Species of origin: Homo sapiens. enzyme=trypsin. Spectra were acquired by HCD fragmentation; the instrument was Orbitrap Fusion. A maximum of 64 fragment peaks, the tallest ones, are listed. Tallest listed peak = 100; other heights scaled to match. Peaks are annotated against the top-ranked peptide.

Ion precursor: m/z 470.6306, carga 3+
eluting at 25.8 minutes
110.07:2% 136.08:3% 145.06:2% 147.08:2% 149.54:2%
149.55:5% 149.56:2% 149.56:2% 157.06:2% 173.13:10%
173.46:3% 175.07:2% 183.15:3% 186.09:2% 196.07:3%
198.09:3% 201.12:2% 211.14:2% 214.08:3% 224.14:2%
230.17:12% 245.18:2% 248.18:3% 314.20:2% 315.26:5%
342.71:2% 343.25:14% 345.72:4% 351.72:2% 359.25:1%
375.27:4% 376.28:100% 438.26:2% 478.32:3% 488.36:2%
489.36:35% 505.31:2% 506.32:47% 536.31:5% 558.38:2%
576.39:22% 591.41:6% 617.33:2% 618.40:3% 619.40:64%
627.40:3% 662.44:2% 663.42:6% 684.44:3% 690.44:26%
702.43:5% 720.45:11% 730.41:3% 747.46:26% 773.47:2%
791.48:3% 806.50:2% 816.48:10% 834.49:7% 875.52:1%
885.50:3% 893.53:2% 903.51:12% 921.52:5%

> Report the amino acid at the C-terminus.
Lysine, written K.

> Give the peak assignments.
ion	m/z
y1 +K[TMT6plex]	376.28
y2 +I	489.36
y2^2	245.18
y3 +S	576.39
y4 +S	663.42
y5 +G	720.45
y6 +A	791.48
b1 +[TMT6plex]-I	343.25
b2 +Y	506.32
b3 +L	619.40
b4 +A	690.44
b5 +G	747.46
b6 +S	834.49
b7 +S	921.52
y1-NH3	359.25
y3-H2O	558.38
y5-H2O	702.43
y5-H2O^2	351.72
y6-H2O	773.47
b6-H2O	816.48
b7-H2O	903.51
a1	315.26
a2	478.32
a3	591.41
a4	662.44
a6	806.50
a7	893.53
internal GS	145.06
internal SS-CO	147.08
internal SS-H2O	157.06
internal SI-CO	173.13
internal SS	175.07
internal SI	201.12
immonium Y	136.08
intact tag	230.17

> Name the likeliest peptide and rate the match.
  [TMT6plex]-IYLAGSSIK[TMT6plex] [0.99]

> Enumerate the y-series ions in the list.
y1, y2, y3, y4, y5 and y6.

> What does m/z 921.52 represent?
For m/z 921.52, the assignment is b7: the first 7 residues (IYLAGSS), charge 1+.

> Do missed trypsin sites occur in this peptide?
It has none.